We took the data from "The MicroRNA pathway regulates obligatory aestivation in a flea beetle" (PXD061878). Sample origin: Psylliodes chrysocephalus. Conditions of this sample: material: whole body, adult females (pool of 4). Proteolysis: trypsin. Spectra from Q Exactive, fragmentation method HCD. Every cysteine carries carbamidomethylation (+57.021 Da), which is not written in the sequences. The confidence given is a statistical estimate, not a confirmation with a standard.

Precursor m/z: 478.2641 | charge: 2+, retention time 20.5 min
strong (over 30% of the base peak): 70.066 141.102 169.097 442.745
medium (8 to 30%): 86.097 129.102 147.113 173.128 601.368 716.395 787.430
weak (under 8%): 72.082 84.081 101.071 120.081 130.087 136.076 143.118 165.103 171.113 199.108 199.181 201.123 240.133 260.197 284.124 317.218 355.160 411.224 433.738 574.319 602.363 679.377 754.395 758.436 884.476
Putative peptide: APADGNIGLK
Match confidence: almost certain
Molecular formula: C41H70N12O14
Monoisotopic mass: 954.5134 Da
Error: +0.2 ppm
Matched intensity: 88%
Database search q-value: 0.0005
Peptide ends: one end was not made by the enzyme
Residues the ladder does not order: G5-I7
Explained peaks:
147.113	y1
260.197	y2
317.218	y3
601.368	y6
716.395	y7
787.430	y8
884.476	y9
442.745	y9 2+
169.097	b2
240.133	b3
355.160	b4
129.102	y1-H2O
130.087	y1-NH3
433.738	y9-H2O 2+
141.102	a2
143.118	int. IG-CO
171.113	int. IG
284.124	int. PAD
70.066	immonium P
84.081	immonium K-NH3
86.097	immonium L/I